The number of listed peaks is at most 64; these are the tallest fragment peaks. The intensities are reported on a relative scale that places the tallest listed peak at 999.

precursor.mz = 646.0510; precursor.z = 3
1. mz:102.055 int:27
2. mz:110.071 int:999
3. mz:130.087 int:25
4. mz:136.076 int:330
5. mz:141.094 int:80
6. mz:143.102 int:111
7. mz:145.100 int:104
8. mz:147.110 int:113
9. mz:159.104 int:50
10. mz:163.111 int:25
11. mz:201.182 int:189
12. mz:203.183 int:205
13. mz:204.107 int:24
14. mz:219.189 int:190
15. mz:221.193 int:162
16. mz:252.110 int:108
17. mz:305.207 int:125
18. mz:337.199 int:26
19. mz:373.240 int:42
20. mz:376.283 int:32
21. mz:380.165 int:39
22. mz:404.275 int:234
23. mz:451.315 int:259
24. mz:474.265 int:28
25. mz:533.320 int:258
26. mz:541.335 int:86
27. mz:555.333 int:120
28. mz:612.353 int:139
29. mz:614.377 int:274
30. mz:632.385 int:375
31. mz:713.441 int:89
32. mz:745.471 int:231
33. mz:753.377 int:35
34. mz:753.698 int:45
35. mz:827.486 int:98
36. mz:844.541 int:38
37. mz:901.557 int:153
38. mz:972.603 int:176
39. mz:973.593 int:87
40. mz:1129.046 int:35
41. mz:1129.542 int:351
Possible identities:
#1 (itraq8)-VEVLVGAHNVYK(itraq8)	99%
Monoisotopic mass: 1935.1403 Da
Precursor mass error: -4.7 ppm
Bond coverage: 11 of 11
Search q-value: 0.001
Peaks accounted for:
imm. E	102.055
imm. H	110.071
imm. Y	136.076
internal-HN	252.110
a1	376.283
internal-GAHN	380.165
b1	404.275
y1	451.315
y5-NH3^2	474.265
b2	533.320
b8^2	555.333
b9^2	612.353
y2	614.377
b3	632.385
y3	713.441
b4	745.471
y4	827.486
b5	844.541
b6	901.557
b7	972.603

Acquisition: Sample: Trichinella pseudospiralis. Protease: trypsin. The data come from Q Exactive.